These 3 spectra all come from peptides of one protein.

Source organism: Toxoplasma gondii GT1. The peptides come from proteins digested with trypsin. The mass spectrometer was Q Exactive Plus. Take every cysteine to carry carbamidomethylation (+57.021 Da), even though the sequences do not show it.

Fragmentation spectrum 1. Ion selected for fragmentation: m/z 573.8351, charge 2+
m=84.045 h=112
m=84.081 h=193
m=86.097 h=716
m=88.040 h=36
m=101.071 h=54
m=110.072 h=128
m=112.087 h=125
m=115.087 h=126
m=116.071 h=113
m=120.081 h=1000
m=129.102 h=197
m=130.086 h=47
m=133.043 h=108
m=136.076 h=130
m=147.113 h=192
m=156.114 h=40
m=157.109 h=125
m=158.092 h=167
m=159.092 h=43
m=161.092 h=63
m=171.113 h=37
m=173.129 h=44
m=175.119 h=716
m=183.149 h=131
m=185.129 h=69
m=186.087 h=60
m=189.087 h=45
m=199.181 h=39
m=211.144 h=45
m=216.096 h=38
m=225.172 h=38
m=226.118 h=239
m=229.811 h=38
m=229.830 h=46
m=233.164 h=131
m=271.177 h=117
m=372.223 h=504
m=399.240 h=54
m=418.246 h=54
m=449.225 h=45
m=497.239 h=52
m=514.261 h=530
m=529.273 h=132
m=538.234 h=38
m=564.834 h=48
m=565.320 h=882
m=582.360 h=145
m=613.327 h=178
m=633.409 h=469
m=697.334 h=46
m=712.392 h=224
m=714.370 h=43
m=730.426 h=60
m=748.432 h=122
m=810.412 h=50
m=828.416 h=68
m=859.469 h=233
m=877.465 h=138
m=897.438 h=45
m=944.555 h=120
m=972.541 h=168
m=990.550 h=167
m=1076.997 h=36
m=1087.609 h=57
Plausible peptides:
1) RIEDVVFLR (99%)
Assigned peaks: 175.119 is y1 | 633.409 is y5 | 748.432 is y6 | 877.465 is y7 | 990.550 is y8 | 399.240 is b3 | 514.261 is b4 | 613.327 is b5 | 712.392 is b6 | 859.469 is b7 | 972.541 is b8 | 157.109 is y1-H2O | 158.092 is y1-NH3 | 271.177 is y2-NH3 | 418.246 is y3-NH3 | 730.426 is y6-H2O | 497.239 is b4-NH3 | 944.555 is a8 | 564.834 is prec-H2O++ | 565.320 is prec-NH3++ | 84.045 is immonium E-H2O | 86.097 is immonium L/I | 88.040 is immonium D | 112.087 is immonium R-NH3 | 120.081 is immonium F

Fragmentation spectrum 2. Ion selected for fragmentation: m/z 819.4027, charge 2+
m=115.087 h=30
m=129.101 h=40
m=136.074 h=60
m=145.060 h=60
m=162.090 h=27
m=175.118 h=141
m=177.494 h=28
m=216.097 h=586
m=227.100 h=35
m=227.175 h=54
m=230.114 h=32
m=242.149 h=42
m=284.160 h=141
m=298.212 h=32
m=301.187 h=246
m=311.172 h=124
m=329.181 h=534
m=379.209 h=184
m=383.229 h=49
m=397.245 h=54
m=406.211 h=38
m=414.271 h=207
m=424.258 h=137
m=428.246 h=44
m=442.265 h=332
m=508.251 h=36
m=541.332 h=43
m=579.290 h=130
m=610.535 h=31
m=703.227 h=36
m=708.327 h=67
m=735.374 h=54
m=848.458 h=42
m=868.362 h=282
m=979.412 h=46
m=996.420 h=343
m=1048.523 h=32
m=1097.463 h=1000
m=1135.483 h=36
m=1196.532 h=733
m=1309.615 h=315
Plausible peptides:
1) SGALLVTQCEAEGFR (99%)
Assigned peaks: 175.118 is y1 | 379.209 is y3 | 508.251 is y4 | 579.290 is y5 | 708.327 is y6 | 868.362 is y7 | 996.420 is y8 | 1097.463 is y9 | 1196.532 is y10 | 1309.615 is y11 | 145.060 is b2 | 216.097 is b3 | 329.181 is b4 | 442.265 is b5 | 541.332 is b6 | 311.172 is b4-H2O | 424.258 is b5-H2O | 301.187 is a4 | 414.271 is a5 | 227.175 is internal-LL | 230.114 is internal-TQ | 242.149 is internal-GAL | 298.212 is internal-ALL

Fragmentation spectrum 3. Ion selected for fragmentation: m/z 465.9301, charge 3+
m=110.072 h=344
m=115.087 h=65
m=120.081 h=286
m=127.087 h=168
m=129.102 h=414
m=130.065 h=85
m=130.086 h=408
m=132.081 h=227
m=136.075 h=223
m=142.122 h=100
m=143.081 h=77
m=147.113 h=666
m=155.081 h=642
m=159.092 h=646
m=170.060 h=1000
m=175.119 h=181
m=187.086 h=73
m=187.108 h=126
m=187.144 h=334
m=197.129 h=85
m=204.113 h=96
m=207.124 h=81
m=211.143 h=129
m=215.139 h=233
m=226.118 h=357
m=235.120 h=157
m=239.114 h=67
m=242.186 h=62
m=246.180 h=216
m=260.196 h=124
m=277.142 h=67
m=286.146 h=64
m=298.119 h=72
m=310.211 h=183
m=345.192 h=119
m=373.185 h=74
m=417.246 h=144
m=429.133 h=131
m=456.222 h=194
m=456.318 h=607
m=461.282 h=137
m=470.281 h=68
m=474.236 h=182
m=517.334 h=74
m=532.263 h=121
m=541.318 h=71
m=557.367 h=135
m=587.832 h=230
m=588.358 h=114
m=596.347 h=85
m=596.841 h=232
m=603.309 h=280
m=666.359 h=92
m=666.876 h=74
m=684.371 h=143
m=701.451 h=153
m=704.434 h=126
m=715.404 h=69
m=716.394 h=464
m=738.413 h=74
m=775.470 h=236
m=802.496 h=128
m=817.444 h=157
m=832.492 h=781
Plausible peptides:
1) WQAAHTLASGLLK (99%)
Assigned peaks: 147.113 is y1 | 260.196 is y2 | 187.144 is y3++ | 517.334 is y5 | 701.451 is y7 | 802.496 is y8 | 470.281 is y9++ | 541.318 is y11++ | 129.102 is y1-H2O | 130.086 is y1-NH3 | 242.186 is y2-H2O | 461.282 is y9-H2O++ | 596.347 is y12-H2O++ | 596.841 is y12-NH3++ | 298.119 is b2-NH3 | 110.072 is immonium H | 159.092 is immonium W

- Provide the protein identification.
  Putative aminopeptidase N (TGGT1_224350A, S7WBR7).

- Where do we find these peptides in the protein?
  SGALLVTQCEAEGFR (648-662), RIEDVVFLR (879-887), WQAAHTLASGLLK (1099-1111).

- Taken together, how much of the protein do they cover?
  37/1219 residues (3%).